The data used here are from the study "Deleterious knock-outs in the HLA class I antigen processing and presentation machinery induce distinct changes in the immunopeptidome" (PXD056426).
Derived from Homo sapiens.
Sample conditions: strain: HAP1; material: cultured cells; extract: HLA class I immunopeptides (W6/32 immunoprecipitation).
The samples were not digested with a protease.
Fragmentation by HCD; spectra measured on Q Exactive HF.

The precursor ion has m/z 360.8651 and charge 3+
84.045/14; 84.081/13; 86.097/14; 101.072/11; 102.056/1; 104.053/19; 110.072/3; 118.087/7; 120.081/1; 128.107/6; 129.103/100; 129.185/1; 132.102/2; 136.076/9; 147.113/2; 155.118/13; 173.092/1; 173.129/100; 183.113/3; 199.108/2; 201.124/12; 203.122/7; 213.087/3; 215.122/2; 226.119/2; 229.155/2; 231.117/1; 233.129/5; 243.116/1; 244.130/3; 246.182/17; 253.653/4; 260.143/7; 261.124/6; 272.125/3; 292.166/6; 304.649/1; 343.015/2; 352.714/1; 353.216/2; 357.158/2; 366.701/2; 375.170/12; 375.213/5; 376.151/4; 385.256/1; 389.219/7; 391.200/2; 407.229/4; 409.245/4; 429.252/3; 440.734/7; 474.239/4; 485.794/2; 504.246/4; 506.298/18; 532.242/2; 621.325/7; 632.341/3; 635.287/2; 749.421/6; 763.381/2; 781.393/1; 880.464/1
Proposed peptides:
#1 TVMKDPYKV [very strong, 99%]
Chemical formula: C49H81N11O14S | Calculated mass: 1079.5685 Da | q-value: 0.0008 | Taxon: Homo sapiens
Marked peaks: K-NH3 immonium 84.08, M immonium 104.05, y1 118.09, Y immonium 136.08, a2 173.13, b2-H2O 183.11, b2 201.12, internal VM-CO 203.12, internal DP 213.09, y2-NH3 229.16, internal VM 231.12, internal PY-CO 233.13, internal KD 244.13, y2 246.18, y4²⁺ 253.65, internal MK 260.14, internal PY 261.12, internal YK 292.17, y6-NH3²⁺ 366.70, internal MKD 375.17, y6²⁺ 375.21, internal DPY 376.15, internal PYK 389.22, y3 409.25, y7²⁺ 440.73, internal VMKD 474.24, internal KDPY 504.25, y4 506.30, y5 621.33, y6 749.42, y7 880.46